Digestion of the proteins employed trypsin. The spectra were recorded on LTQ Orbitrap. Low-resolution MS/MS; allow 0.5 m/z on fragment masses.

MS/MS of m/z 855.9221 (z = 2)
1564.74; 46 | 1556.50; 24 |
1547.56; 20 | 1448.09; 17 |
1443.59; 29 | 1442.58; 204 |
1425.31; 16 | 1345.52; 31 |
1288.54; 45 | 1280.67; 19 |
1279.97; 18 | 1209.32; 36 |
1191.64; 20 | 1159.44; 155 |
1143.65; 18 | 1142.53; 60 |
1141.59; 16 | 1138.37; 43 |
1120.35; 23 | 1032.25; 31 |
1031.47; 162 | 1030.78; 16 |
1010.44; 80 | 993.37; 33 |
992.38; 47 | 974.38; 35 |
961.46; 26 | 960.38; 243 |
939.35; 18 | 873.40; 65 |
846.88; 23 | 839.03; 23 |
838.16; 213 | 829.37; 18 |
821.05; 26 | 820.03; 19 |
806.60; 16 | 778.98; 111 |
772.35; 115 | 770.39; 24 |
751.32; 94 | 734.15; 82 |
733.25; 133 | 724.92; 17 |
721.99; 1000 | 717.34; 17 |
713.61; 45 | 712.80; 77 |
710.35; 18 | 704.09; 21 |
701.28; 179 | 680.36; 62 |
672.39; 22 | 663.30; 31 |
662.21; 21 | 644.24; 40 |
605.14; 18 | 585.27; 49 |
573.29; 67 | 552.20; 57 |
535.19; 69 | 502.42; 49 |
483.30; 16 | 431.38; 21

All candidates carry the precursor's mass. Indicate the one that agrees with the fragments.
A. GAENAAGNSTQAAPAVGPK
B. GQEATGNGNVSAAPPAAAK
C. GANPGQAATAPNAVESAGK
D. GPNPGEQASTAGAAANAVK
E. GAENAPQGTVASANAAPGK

D
Matches among the b and y ions: 7 for A, 3 for B, 2 for C, 26 for D and 2 for E.

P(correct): 0.99
Peak labels: 431.38 y4, 502.42 y5, 573.29 y6, 644.24 y7, 701.28 y8, 772.35 y9, 873.40 y10, 960.38 y11, 1031.47 y12, 1159.44 y13, 1288.54 y14, 1345.52 y15, 1442.58 y16, 721.99 y16 2+, 778.98 y17 2+, 552.20 b6, 680.36 b7, 751.32 b8, 838.16 b9, 939.35 b10, 1010.44 b11, 1138.37 b13, 1209.32 b14, 1564.74 b18, 1142.53 y13-NH3, 535.19 b6-NH3, 662.21 b7-H2O, 663.30 b7-NH3, 733.25 b8-H2O, 992.38 b11-H2O, 1120.35 b13-H2O, 1191.64 b14-H2O, 1547.56 b18-NH3, 846.88 parent-H2O 2+, 839.03 b9 iso1, 961.46 y11 iso1, 1143.65 y13-NH3 iso1, 1443.59 y16 iso1